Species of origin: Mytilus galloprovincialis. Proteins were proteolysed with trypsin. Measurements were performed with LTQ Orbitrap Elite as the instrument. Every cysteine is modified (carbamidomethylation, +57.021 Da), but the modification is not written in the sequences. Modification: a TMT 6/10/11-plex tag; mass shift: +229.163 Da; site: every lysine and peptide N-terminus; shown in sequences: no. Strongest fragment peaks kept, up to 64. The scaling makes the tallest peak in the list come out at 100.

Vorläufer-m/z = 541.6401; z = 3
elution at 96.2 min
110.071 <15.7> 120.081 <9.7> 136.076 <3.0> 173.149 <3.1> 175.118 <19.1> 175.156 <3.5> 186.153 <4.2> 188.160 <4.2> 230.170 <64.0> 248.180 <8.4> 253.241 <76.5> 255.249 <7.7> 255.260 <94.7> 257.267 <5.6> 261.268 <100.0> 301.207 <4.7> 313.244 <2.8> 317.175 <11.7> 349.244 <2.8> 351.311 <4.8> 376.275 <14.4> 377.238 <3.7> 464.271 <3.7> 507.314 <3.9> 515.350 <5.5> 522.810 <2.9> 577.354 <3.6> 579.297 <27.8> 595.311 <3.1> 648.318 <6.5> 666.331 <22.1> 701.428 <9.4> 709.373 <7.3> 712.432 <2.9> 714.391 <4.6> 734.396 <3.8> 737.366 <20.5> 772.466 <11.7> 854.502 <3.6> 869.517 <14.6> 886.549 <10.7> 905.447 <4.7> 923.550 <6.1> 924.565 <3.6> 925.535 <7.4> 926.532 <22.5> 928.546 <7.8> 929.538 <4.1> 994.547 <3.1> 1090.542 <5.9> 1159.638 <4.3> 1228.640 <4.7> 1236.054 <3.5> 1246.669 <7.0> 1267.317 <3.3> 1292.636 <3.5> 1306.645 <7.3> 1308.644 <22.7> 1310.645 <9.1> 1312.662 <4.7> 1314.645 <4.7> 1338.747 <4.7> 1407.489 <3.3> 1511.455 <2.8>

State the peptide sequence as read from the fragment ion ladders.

Taking the precursor at m/z 541.6401 with its charge of 3+, we get a neutral mass of 1621.898 Da.

Here is the y series, read from the C-terminus and starting from water plus a proton (19.018):
y1 175.118: +156.100 = R
y? 886.549: +711.431 = a stretch that the mass alone does not identify
y? 1159.638: +273.089 = a stretch that the mass alone does not identify
y? 1246.669: +87.031 = S
Step from the last y ion to MH+: 376.24 = F with the terminal +229.16

b series | from N-terminus | start H+ (1.007):
b1 377.238: +376.231 = F with the terminal +229.16
b2 464.271: +87.033 = S
b3 579.297: +115.026 = D
b4 666.331: +87.034 = S
b5 737.366: +71.035 = A
b7 905.447: +168.081 = a gap, perhaps A + P
Taking water and the last b ion from MH+ leaves 699.45 = a stretch that the mass alone does not identify

b 905.447 plus y 175.118 differs from the neutral mass plus two protons by 543.35 = a gap, perhaps K(+229.16) + W

From these steps alone: FSDSA[gap 168.081][gap 543.35]R.

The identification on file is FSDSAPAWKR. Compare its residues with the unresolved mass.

168.081 = PA (calculated 168.090)
543.35 = WK[TMT6plex] (calculated 543.337)
Peptide mass: 1621.898 Da (calculated).

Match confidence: 99%
Assignments:
  120.08 imm. F
  175.12 y1
  230.17 cleaved tag
  349.24 a1
  377.24 b1
  464.27 b2
  515.35 y2-NH3
  522.81 y7++
  579.30 b3
  648.32 b4-H2O
  666.33 b4
  701.43 y3-NH3
  709.37 a5
  712.43 int. PAWK
  737.37 b5
  772.47 y4-NH3
  869.52 y5-NH3
  886.55 y5
  905.45 b7
  1159.64 y8
  1246.67 y9